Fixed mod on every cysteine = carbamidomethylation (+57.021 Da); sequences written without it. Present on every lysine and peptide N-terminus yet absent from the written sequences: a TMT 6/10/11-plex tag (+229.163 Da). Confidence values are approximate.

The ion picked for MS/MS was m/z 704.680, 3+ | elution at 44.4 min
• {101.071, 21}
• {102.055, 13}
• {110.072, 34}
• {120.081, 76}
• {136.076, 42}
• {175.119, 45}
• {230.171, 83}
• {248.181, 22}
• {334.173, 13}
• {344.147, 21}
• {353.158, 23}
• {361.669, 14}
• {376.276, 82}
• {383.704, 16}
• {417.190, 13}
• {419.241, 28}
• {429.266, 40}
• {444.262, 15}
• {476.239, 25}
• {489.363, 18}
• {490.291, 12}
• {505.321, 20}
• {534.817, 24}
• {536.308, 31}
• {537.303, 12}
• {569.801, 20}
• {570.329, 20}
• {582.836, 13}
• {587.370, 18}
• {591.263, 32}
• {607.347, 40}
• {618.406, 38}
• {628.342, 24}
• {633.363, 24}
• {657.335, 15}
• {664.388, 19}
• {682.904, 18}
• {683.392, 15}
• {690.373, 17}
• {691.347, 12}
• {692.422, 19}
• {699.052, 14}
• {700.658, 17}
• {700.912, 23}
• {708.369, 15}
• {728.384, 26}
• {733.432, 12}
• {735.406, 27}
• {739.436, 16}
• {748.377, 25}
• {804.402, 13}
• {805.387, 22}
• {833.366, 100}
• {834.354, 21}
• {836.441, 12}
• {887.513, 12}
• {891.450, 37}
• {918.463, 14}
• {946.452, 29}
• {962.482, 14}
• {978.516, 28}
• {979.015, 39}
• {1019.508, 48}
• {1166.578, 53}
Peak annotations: 175.119: y1, 419.241: y3, 728.384: y6, 891.450: y7, 962.482: y8, 1019.508: y9, 1166.578: y10, 476.239: b2, 591.263: b3, 833.366: b5, 946.452: b6, 918.463: a6, 101.071: imm(Q), 110.072: imm(H), 120.081: imm(F), 136.076: imm(Y), 230.171: cleaved tag
Best match: DMDNQIFGAYATHPFR (99%)
Mods: only the fixed ones
Elemental formula: C92[13C]4H139N24[15N]O27S
Calculated mass: 2111.0097 Da
Matched intensity: 41%
Bonds covered: 10 of 15
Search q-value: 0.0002
Residues the ladder does not order: D1-M2, N4-Q5, A11-H13, P14-F15

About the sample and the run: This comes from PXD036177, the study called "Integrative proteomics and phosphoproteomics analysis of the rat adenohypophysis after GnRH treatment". The sample under study is from Rattus norvegicus. Experimental condition: material: adenohypophysis; multiplexed conditions: negative control and GnRH (gonadorelin) treated. The protease used was trypsin. The spectra come from Q Exactive HF, and fragmentation was by HCD.